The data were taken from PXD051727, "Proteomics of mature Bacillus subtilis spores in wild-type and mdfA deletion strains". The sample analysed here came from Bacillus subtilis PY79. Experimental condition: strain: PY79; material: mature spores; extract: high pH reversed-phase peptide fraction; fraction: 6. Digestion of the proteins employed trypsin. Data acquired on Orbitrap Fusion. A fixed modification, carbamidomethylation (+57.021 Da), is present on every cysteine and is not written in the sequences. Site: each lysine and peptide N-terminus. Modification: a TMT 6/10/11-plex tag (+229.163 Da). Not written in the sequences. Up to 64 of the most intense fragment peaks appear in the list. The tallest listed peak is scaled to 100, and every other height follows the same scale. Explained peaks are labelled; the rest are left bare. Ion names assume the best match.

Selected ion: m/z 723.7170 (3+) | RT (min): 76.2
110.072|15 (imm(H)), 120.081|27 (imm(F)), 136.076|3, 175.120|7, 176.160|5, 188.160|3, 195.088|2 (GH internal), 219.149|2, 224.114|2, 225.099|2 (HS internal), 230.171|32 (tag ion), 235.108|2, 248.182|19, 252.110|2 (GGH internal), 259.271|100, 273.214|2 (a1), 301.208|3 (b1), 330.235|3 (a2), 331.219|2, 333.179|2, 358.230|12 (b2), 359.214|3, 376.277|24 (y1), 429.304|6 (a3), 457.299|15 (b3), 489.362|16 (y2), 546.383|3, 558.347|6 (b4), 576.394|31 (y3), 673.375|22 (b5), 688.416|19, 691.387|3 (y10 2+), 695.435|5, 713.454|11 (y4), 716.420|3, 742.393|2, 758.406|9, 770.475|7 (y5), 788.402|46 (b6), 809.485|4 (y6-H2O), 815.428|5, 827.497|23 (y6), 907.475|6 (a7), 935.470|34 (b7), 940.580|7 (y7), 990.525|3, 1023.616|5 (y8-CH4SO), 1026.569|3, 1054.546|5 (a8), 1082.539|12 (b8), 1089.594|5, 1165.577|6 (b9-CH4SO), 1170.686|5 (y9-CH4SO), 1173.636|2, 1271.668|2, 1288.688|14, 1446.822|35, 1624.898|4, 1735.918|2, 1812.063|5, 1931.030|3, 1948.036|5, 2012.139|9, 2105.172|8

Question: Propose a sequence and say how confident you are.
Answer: AGVTDN[+0.9840]FFM[+15.9949]IGGHSLK [99%]

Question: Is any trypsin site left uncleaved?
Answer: None.

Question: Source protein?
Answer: Surfactin synthase subunit 2 (srfAB, Q04747), residues 986 to 1001.

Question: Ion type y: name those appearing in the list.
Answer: y1, y2, y3, y4, y5, y6, y7 and y10.

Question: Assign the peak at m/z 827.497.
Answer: m/z 827.497 is identified as y6, representing the last 6 residues (GGHSLK), charge 1+.